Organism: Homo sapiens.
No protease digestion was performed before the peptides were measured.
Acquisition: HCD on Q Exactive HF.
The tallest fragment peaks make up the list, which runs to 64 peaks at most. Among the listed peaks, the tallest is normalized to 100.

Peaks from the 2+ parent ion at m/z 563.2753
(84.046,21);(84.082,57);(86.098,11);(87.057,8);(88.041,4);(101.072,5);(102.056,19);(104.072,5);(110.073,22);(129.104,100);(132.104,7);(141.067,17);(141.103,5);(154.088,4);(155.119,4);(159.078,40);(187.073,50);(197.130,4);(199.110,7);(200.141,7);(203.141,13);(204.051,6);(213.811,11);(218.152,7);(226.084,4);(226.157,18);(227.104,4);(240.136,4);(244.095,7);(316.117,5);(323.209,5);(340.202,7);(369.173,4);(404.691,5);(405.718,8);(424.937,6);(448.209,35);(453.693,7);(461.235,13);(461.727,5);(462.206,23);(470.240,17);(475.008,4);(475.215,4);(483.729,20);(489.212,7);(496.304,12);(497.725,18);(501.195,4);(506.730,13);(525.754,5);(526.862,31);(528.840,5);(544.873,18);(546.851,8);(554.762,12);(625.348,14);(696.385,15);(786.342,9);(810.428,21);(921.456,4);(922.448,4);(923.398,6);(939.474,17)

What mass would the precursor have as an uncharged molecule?
Computed: 1124.536 Da. Method: (m/z − 1.00728) × 2.

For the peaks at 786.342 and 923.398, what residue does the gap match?
The distance between the peaks is 137.056, which fits the residue mass of histidine (H), 137.059.

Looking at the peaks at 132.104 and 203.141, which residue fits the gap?
Peak-to-peak difference 71.037; matches alanine (A), residue mass 71.037.

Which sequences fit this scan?
GEENAERHAL
Match confidence: almost certain

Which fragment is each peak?
132.104 y1 +L, 203.141 y2 +A, 340.202 y3 +H, 496.304 y4 +R, 625.348 y5 +E, 696.385 y6 +A, 810.428 y7 +N, 405.718 y7^2, 939.474 y8 +E, 470.240 y8^2, 187.073 b2 +GE, 316.117 b3 +E, 501.195 b5 +NA, 786.342 b7 +ER, 923.398 b8 +H, 462.206 b8^2, 497.725 b9^2 +A, 921.456 y8-H2O, 922.448 y8-NH3, 461.235 y8-H2O^2, 461.727 y8-NH3^2, 525.754 y9-H2O^2, 453.693 b8-NH3^2, 489.212 b9-NH3^2, 159.078 a2, 554.762 prec-NH3^2, 226.084 EN-H2O internal, 244.095 EN internal, 84.046 E-H2O immonium, 86.098 L/I immonium, 87.057 N immonium, 102.056 E immonium, 110.073 H immonium

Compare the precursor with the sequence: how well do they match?
The deviation from the calculated m/z of 563.2678 is +13.3 ppm.

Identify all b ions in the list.
b2, b3, b5, b7, b8 and b9.

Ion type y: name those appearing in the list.
y1, y2, y3, y4, y5, y6, y7 and y8.